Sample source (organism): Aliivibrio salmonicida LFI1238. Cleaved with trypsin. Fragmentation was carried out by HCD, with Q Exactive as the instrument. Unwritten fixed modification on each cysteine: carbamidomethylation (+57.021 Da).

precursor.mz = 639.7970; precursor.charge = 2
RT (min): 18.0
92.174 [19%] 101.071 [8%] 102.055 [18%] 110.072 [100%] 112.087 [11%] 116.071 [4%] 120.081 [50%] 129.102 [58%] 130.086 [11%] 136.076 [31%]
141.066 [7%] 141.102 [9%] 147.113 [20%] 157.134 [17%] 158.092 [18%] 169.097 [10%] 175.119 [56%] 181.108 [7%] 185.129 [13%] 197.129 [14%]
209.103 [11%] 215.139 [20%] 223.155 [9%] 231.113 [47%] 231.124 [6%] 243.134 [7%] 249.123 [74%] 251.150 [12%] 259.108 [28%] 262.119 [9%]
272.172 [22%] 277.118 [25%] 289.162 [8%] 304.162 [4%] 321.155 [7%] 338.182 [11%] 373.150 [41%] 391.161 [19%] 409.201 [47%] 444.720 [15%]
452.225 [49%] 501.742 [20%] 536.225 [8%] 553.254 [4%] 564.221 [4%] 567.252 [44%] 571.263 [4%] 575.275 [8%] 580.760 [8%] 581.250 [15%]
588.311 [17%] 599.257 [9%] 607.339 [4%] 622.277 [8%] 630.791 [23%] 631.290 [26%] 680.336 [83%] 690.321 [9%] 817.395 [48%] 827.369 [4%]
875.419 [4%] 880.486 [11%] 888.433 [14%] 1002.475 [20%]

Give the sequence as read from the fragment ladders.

Precursor m/z 639.7970, charge 2+, neutral mass 1277.579 Da.

Here is the y series, read from the C-terminus and starting from water plus a proton (19.018):
y1 175.119: +156.101 = R
y2 338.182: +163.063 = Y
y3 452.225: +114.043 = N
y4 567.252: +115.027 = D
y5 680.336: +113.084 = L/I
y6 817.395: +137.059 = H
y7 888.433: +71.038 = A
y8 1002.475: +114.042 = N
From the last y ion to the whole peptide (MH+): 276.11 = tentatively E + F, order unknown

b series | from N-terminus | start H+ (1.007):
b2 277.118: +276.111 = tentatively E + F, order unknown
b3 391.161: +114.043 = N
b5 599.257: +208.096 = tentatively A + H, order unknown
b7 827.369: +228.112 = tentatively D + L/I, or E + V, or M + P, order unknown
Remainder from the last b ion to MH+ minus water: 433.21 = a stretch of undetermined residues

The steps fix {276.111}NAHLDNYR, where a mass stands for residues that they leave open. L stands for leucine or isoleucine, which have the same mass.

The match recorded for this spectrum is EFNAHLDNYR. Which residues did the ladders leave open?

EF weighs 276.111, for the gap of 276.111.
Peptide mass: 1277.579 Da (calculated).

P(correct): 99%
Peaks accounted for: a1 (102.06) | imm(H) (110.07) | imm(R-NH3) (112.09) | imm(F) (120.08) | imm(Y) (136.08) | y1-NH3 (158.09) | y1 (175.12) | AH-CO internal (181.11) | AH internal (209.10) | HL-CO internal (223.16) | a2 (249.12) | HL internal (251.15) | b2-H2O (259.11) | FN internal (262.12) | b2 (277.12) | y2-NH3 (321.16) | y2 (338.18) | b3-H2O (373.15) | b3 (391.16) | y6++ (409.20) | y7++ (444.72) | y3 (452.23) | y8++ (501.74) | y4 (567.25) | a5 (571.26) | y9++ (575.28) | b5-H2O (581.25) | b5 (599.26) | p-H2O++ (630.79) | p-H2O++ 13C (631.29) | y5 (680.34) | y6 (817.40) | b7 (827.37) | y7 (888.43) | y8 (1002.48)